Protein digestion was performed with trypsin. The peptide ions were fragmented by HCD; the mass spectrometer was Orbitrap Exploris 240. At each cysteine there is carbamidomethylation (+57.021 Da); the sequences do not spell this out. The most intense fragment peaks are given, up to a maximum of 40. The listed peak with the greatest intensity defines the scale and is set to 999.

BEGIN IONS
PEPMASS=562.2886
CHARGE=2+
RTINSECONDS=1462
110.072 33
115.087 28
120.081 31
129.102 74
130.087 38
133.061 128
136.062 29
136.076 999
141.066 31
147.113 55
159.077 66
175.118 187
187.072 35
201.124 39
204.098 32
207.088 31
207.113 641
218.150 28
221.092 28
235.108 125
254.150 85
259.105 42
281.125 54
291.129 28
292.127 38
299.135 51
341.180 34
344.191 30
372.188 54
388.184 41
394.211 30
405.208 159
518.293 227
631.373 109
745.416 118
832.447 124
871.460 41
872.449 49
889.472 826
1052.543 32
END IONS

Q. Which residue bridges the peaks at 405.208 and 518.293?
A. Difference 113.085, in line with leucine or isoleucine (L/I) (residue mass 113.084).

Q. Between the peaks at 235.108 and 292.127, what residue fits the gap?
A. Between the peaks lies a gap of 57.019, matching glycine (G), for which the residue mass is 57.021.

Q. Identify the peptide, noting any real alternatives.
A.
* AYGSNLLTER	0.99

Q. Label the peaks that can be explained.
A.
* 175.118 = y1
* 405.208 = y3
* 518.293 = y4
* 631.373 = y5
* 745.416 = y6
* 832.447 = y7
* 889.472 = y8
* 1052.543 = y9
* 235.108 = b2
* 292.127 = b3
* 388.184 = y3-17
* 871.460 = y8-18
* 872.449 = y8-17
* 207.113 = a2
* 221.092 = int(YG)
* 259.105 = int(GSN)
* 372.188 = int(GSNL)
* 136.076 = imm Y